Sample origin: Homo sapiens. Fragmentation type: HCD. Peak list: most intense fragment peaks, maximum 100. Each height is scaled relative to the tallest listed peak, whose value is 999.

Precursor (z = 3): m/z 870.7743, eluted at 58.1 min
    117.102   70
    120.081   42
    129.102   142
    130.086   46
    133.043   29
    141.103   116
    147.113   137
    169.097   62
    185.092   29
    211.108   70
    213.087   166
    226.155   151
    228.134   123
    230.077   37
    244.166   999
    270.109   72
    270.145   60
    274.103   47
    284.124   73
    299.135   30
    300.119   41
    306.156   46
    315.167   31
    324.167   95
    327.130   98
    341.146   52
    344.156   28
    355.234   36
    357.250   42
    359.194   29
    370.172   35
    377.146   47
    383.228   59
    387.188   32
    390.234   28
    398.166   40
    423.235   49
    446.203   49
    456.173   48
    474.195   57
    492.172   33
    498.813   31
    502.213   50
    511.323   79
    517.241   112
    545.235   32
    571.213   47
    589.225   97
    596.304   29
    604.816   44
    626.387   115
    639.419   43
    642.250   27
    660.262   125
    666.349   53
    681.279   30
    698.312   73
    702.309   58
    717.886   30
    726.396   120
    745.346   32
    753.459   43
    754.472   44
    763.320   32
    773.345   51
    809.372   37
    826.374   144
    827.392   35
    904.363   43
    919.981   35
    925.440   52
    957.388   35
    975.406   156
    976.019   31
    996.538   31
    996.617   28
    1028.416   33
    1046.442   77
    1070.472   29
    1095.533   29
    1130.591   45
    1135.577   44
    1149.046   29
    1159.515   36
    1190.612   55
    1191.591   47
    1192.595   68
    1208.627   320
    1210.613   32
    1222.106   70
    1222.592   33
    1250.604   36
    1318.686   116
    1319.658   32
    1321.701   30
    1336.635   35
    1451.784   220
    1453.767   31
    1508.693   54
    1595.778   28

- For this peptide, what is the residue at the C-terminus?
  The residue is lysine (K).

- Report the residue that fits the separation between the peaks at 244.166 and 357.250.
  Measured gap 113.084 versus residue mass 113.084: a match to leucine or isoleucine (L/I).

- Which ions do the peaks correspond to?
  147.113 → y1 +K
244.166 → y2 +P
357.250 → y3 +I
626.387 → y6 +PTA
754.472 → y7 +K
996.617 → y9 +NK
498.813 → y9^2+
1451.784 → y13
726.396 → y13^2+
976.019 → y18^2+
1135.577 → y21^2+ +GFD
169.097 → b2 +AP
284.124 → b3 +D
341.146 → b4 +G
398.166 → b5 +G
545.235 → b6 +F
660.262 → b7 +D
773.345 → b8 +L
975.406 → b10 +SD
1046.442 → b11 +A
1159.515 → b12 +L
129.102 → y1-H2O
130.086 → y1-NH3
226.155 → y2-H2O
511.323 → y5-H2O
717.886 → y13-NH3^2+
642.250 → b7-H2O
957.388 → b10-H2O
141.103 → a2
370.172 → a5
517.241 → a6
745.346 → a8
185.092 → int(PD-CO)
213.087 → int(PD)
230.077 → int(DN)
270.109 → int(PDG)
270.145 → int(PTA)
274.103 → int(SDA)
327.130 → int(PDN)
377.146 → int(DGGF)
383.228 → int(PTAI)
387.188 → int(LSDA)
456.173 → int(PDNE)
474.195 → int(PDGGF)
589.225 → int(PDGGFD)
698.312 → int(PDNENK)
120.081 → imm. F

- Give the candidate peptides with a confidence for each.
  1) APDGGFDLSDALPDNENKKPTAIPK | 99%

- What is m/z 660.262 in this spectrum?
  The peak at m/z 660.262 is the ion b7, which here means the first 7 residues (APDGGFD), charge 1+.

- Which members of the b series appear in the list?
  b2, b3, b4, b5, b6, b7, b8, b10, b11 and b12.

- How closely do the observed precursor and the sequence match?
  Calculated m/z 870.7730 implies an error of +1.4 ppm.